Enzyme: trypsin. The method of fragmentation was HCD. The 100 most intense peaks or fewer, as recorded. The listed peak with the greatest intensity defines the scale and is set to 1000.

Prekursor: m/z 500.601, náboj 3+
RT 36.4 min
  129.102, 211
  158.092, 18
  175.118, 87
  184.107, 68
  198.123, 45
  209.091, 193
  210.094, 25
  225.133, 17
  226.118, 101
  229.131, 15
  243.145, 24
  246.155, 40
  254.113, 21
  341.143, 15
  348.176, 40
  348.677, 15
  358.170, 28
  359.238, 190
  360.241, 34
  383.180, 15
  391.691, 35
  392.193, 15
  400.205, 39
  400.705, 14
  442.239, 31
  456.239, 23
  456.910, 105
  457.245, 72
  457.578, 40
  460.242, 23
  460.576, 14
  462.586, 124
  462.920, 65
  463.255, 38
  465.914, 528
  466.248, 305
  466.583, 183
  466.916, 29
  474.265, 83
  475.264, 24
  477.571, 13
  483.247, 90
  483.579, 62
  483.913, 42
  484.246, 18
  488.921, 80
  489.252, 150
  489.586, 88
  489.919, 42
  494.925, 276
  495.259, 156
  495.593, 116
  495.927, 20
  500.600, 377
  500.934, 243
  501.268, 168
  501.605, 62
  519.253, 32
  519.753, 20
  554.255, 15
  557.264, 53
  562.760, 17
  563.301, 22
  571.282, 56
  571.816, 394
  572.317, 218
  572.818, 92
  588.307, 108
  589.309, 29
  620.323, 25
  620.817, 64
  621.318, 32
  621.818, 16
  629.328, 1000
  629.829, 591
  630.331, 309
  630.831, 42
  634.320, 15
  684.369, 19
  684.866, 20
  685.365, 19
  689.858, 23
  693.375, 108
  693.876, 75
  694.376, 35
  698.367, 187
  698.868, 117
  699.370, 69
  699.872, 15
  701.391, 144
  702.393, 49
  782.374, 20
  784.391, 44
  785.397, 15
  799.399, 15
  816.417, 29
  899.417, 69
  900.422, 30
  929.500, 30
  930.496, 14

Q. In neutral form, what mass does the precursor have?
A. 1498.781 Da. Working: subtract the proton mass 1.00728 from the m/z, then multiply by 3.

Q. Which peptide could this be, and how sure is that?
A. NKDGRLDLNDLAR - 99%

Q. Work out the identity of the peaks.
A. 629.328 y11^2 | 629.829 y11^2 isotope | 571.816 y10^2 | 500.600 precursor^3 | 630.331 y11^2 2nd isotope | 494.925 precursor-NH3^3 | 500.934 precursor^3 isotope | 572.317 y10^2 isotope | 359.238 y3 | 501.268 precursor^3 2nd isotope | 495.259 precursor-NH3^3 isotope | 701.391 y6 | 462.586 y12^3 | 495.593 precursor-NH3^3 2nd isotope | 588.307 y5 | 693.375 y12^2 | 226.118 b2-NH3 | 572.818 y10^2 2nd isotope | 175.118 y1 | 474.265 y4 | 693.876 y12^2 isotope | 462.920 y12^3 isotope | 620.817 y11-NH3^2 | 501.605 precursor^3 3rd isotope | 571.282 b10^2 | 702.393 y6 isotope | 630.831 y11^2 3rd isotope | 246.155 y2 | 400.205 b7^2 | 463.255 y12^3 2nd isotope | 391.691 b7-NH3^2 | 694.376 y12^2 2nd isotope | 360.241 y3 isotope | 621.318 y11-NH3^2 isotope | 442.239 int. DGRL | 929.500 y8 | 816.417 y7 | 589.309 y5 isotope | 358.170 b3 | 620.323 y11-H2O^2 | 243.145 b2 | 475.264 y4 isotope | 563.301 y10-NH3^2 | 684.866 y12-NH3^2 | 782.374 b7-NH3 | 495.927 precursor-NH3^3 3rd isotope | 685.365 y12-NH3^2 isotope | 684.369 b6 | 158.092 y1-NH3 | 225.133 b2-H2O | 621.818 y11-NH3^2 2nd isotope | 229.131 y2-NH3 | 392.193 b7-NH3^2 isotope | 799.399 b7 | 341.143 b3-NH3 | 400.705 b7^2 isotope | 930.496 y8 isotope